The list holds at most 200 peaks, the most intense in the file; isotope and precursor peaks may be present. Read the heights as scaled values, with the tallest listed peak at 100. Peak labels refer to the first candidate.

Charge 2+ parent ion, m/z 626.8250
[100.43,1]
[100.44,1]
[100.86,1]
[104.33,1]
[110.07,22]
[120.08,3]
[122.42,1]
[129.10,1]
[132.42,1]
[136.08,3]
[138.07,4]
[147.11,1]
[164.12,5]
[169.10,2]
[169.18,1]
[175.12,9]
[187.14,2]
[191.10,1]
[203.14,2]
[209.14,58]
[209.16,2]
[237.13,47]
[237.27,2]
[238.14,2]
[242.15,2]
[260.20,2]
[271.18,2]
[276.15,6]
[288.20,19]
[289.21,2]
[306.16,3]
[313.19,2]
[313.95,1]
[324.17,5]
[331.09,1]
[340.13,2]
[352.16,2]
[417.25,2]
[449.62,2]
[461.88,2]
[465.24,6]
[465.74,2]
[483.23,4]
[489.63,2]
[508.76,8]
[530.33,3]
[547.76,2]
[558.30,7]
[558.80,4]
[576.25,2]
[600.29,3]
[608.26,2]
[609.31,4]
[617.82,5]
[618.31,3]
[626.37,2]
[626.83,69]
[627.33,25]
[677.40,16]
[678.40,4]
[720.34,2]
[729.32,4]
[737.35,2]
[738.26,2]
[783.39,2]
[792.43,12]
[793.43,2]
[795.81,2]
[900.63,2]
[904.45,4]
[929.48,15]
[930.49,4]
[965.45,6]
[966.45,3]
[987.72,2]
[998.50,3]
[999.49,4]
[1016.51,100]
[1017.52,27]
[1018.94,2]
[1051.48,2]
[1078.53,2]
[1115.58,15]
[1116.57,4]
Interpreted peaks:
110.07,imm. H
120.08,imm. F
175.12,y1
209.14,a2
237.13,b2
238.14,b2 iso1
271.18,y2-NH3
288.20,y2
289.21,y2 iso1
306.16,b3-H2O
324.17,b3
340.13,internal-SHD
417.25,y3
465.24,y7(2+)
483.23,b8(2+)
508.76,y8(2+)
530.33,y4
558.30,y9(2+)
558.80,y9(2+) iso1
576.25,b5
617.82,parent-H2O(2+)
618.31,parent-NH3(2+)
626.83,parent(2+)
627.33,parent(2+) iso1
677.40,y5
678.40,y5 iso1
792.43,y6
793.43,y6 iso1
929.48,y7
930.49,y7 iso1
965.45,b8
966.45,b8 iso1
998.50,y8-H2O
999.49,y8-NH3
1016.51,y8
1017.52,y8 iso1
1078.53,b9
1115.58,y9
Proposed peptides:
#1 HVSHDFLEIR, 99%
PTMs: none | Calculated monoisotopic mass: 1251.6360 Da | Bond coverage: 9 of 9 | Precursor neutral mass: 1251.635 Da

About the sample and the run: Experimental condition: run type: standard. Fragmentation type: HCD. Origin: chemical peptide synthesis.